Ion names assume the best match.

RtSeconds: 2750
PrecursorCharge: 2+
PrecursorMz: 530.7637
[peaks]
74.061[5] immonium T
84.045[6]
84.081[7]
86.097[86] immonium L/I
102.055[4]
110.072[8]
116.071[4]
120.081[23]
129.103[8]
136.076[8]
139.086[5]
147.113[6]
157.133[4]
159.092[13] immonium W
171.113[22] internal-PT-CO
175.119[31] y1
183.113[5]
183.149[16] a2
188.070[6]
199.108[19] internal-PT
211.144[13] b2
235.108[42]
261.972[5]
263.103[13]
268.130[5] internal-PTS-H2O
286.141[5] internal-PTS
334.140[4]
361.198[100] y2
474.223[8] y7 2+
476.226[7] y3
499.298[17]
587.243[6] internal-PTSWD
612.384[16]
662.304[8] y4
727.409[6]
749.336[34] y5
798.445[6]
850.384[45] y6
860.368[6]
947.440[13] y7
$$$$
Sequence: LPTSWDWR (99%)
Modified residues: none
Matched intensity: 67%
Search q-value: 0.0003
Precursor neutral mass: 1059.513 Da
Order not fixed by the main ion series: none
Further peaks fit a co-eluting peptide: DFADIPNLR [z=2] - b2 263.103, b3 334.140, y4 499.298, y5 612.384, y6 727.409, y7 798.445

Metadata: The material is from Canis lupus familiaris. The sample: strain: adipose-derived mesenchymal stem cells; material: secretome (conditioned culture medium); health: healthy donor; medium: serum-free DMEM low glucose, 48 h; extract: TCA/deoxycholate protein precipitation, trypsin digest. For digestion, trypsin was used. The instrument in this experiment was Q Exactive Plus.